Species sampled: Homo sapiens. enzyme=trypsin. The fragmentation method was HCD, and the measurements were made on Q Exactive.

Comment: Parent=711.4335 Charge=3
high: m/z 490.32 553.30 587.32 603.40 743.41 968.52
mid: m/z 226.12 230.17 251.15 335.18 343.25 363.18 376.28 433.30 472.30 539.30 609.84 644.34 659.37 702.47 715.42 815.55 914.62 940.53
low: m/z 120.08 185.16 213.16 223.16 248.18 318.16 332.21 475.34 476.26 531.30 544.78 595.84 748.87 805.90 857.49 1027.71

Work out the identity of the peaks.
- 743.41: b5
- 968.52: b7
- 490.32: y3
- 553.30: b8^2+
- 603.40: y4
- 587.32: b3
- 230.17: whole tag
- 815.55: y6
- 702.47: y5
- 609.84: b9^2+
- 644.34: b4
- 376.28: y1
- 914.62: y7
- 715.42: a5
- 226.12: PQ internal
- 659.37: b10^2+
- 433.30: y2
- 472.30: b2
- 940.53: a7
- 343.25: b1
- 251.15: HL internal
- 363.18: PQH internal
- 1027.71: y8
- 223.16: HL-28 internal
- 213.16: LV internal
- 544.78: b8-17^2+
- 476.26: PQHL internal
- 185.16: LV-28 internal

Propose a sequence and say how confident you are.
* (tmt)-IEDGVPQHLVLVLGGK(tmt) (secure, 99%)

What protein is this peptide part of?
Collagen alpha-3(VI) chain (COL6A3, P12111), residues 1536 to 1551.